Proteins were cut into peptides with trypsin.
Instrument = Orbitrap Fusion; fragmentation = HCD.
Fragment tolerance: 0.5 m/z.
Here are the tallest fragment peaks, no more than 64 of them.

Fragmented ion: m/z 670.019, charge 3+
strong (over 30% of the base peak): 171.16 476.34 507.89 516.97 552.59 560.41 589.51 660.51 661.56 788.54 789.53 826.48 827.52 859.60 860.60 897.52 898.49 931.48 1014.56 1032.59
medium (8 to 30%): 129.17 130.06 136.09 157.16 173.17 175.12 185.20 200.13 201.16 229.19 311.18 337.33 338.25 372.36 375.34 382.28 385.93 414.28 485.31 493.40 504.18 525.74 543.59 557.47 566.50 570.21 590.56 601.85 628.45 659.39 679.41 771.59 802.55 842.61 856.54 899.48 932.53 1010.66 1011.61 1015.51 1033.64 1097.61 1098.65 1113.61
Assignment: EPGVQHTAETVAQALTISR 90%
Explained intensity: 42%
Cleavages seen: 8 of 18
Stretches of unproven order: E1-T10, I17-S18
Marked peaks: y6 660.51, y8 859.60, y7 788.54, y4 476.34, y5 589.51, y8 iso1 860.60, b10-H2O²⁺ 516.97, b10-H2O 1032.59, y6 iso1 661.56, y7 iso1 789.53, b10-H2O iso1 1033.64, y5 iso1 590.56, b11-H2O²⁺ 566.50, y1 175.12, b10²⁺ 525.74, y3 375.34, b8-H2O 802.55, b12-H2O²⁺ 601.85, y1-H2O 157.16, b5-H2O 493.40